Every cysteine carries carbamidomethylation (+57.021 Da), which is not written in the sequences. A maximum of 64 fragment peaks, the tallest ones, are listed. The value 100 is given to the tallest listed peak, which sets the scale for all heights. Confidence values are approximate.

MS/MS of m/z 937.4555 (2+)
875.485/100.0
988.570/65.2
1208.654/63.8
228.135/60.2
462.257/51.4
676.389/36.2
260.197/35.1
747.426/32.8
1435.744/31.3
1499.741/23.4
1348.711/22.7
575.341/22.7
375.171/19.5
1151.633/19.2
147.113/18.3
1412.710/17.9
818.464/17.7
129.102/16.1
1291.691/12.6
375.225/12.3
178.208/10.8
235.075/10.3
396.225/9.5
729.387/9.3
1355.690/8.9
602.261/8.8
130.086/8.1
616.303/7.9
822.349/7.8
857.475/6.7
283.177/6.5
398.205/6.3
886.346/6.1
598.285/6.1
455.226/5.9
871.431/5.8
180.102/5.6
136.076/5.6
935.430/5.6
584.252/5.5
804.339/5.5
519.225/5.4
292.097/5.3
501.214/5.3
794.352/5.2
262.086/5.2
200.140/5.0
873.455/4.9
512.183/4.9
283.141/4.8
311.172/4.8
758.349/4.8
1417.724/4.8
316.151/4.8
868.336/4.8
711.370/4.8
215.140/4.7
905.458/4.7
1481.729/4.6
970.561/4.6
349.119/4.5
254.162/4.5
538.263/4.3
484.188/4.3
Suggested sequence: GGLM[Oxidation]SGM[Oxidation]GYLGAATISDLK
Conf.: 99%
Runners-up: none found
Molecular formula: C79H132N20O28S2 | Intensity explained: 83% | Cleavages seen: 15 of 18 | Stretches of unproven order: G1-L3, S5-G6
Identified fragments:
875.485/100.0 y9
988.570/65.2 y10
1208.654/63.8 y12
228.135/60.2 b3
462.257/51.4 y4
676.389/36.2 y6
260.197/35.1 y2
747.426/32.8 y7
1435.744/31.3 y15-CH4SO
1499.741/23.4 ?
1348.711/22.7 y14-CH4SO
575.341/22.7 y5
375.171/19.5 b4
1151.633/19.2 y11
147.113/18.3 y1
1412.710/17.9 ?
818.464/17.7 y8
129.102/16.1 y1-H2O
1291.691/12.6 y13-CH4SO
375.225/12.3 y3
178.208/10.8 ?
235.075/10.3 internal M[Oxidation]S
396.225/9.5 ?
729.387/9.3 ?
1355.690/8.9 y13
602.261/8.8 b7-CH4SO
130.086/8.1 y1-NH3
616.303/7.9 ?
822.349/7.8 b9-CH4SO
857.475/6.7 y9-H2O
283.177/6.5 ?
398.205/6.3 b5-CH4SO
886.346/6.1 b9
598.285/6.1 ?
455.226/5.9 b6-CH4SO
871.431/5.8 y17-H2O^2
180.102/5.6 ?
136.076/5.6 Imm-Y
935.430/5.6 b10-CH4SO
584.252/5.5 ?
804.339/5.5 ?
519.225/5.4 b6
292.097/5.3 internal M[Oxidation]SG
501.214/5.3 b6-H2O
794.352/5.2 ?
262.086/5.2 internal GM[Oxidation]G
200.140/5.0 a3
873.455/4.9 ?
512.183/4.9 ?
283.141/4.8 ?
311.172/4.8 b4-CH4SO
758.349/4.8 ?
1417.724/4.8 ?
316.151/4.8 internal ISD
868.336/4.8 b9-H2O
711.370/4.8 ?
215.140/4.7 internal TI
905.458/4.7 precursor-CH4SO^2
1481.729/4.6 ?
970.561/4.6 y10-H2O
349.119/4.5 internal SGM[Oxidation]G
254.162/4.5 ?
538.263/4.3 ?
484.188/4.3 ?

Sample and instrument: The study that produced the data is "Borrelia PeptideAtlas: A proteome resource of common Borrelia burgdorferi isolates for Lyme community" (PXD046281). The sample comes from Borreliella burgdorferi. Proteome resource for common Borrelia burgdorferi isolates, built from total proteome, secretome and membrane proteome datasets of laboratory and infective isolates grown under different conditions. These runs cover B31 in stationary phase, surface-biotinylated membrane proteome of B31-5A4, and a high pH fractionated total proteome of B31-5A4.